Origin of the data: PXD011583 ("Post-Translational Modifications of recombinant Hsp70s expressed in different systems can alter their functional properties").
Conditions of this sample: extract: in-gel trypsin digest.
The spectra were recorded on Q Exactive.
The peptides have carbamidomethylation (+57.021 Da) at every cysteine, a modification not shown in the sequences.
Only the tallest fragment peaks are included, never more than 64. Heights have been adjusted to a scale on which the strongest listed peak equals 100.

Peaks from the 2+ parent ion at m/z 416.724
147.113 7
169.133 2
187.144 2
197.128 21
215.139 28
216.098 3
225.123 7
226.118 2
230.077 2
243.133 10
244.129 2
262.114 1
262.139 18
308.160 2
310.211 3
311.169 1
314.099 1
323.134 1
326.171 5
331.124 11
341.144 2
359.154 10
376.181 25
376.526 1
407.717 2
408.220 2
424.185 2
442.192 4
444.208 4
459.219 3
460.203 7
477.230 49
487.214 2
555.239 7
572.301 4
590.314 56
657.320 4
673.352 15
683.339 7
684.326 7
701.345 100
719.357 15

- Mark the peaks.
  147.11  y1
262.14  y2
376.18  y3
477.23  y4
590.31  y5
719.36  y6
243.13  b2
244.13  y2-H2O
359.15  y3-NH3
459.22  y4-H2O
460.20  y4-NH3
572.30  y5-H2O
701.35  y6-H2O
225.12  b2-H2O
215.14  a2
407.72  precursor-H2O++
216.10  internal-TN
230.08  internal-ND
331.12  internal-TND
444.21  internal-ITND
408.22  precursor-H2O++ M+1

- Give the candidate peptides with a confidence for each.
  1. IQ[Deamidated]ITNDK, probability 99%

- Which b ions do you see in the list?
  b2.

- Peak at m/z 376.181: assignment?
  m/z 376.181 is y3: the last 3 residues (NDK), charge 1+.

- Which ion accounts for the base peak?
  It is y6-H2O at m/z 701.345: the last 6 residues (QITNDK), charge 1+ after loss of water.

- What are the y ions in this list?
  y1, y2, y3, y4, y5 and y6.